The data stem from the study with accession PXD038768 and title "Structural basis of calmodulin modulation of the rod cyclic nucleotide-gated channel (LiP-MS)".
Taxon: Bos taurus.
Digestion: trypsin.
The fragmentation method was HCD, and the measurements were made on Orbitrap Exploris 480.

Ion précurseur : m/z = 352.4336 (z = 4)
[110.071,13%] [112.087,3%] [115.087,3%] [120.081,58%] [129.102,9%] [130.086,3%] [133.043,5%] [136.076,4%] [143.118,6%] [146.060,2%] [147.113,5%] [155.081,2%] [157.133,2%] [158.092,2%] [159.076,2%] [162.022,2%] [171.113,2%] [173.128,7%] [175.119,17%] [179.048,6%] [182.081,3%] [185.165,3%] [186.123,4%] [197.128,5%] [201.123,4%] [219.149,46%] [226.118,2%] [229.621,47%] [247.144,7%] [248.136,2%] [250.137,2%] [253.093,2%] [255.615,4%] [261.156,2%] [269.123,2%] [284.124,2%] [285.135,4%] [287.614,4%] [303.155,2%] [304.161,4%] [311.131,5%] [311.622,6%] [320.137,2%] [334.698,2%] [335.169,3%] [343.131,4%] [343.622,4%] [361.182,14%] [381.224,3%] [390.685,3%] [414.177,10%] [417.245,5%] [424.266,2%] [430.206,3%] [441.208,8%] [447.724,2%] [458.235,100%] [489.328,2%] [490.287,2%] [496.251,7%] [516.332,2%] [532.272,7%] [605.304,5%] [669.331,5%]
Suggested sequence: QLRDPQHDLER
ID confidence: 0.99
Calculated monoisotopic mass: 1405.7062 Da
Mass error: -0.7 ppm
Share of listed intensity explained: 18%
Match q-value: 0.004
Taxon: Bos taurus
Measured neutral mass: 1405.705 Da
Cleavage: one end was not made by the enzyme
Assignments:
y1	175.119
b6-NH3^2	361.182
imm(H)	110.071
b4-NH3	496.251
y4	532.272
y3	417.245
y5	669.331
y2	304.161
imm(R-NH3)	112.087
b3-NH3	381.224
y6-NH3^2	390.685
y5^2	335.169
b4-H2O^2	248.136
y1-NH3	158.092
y7^2	447.724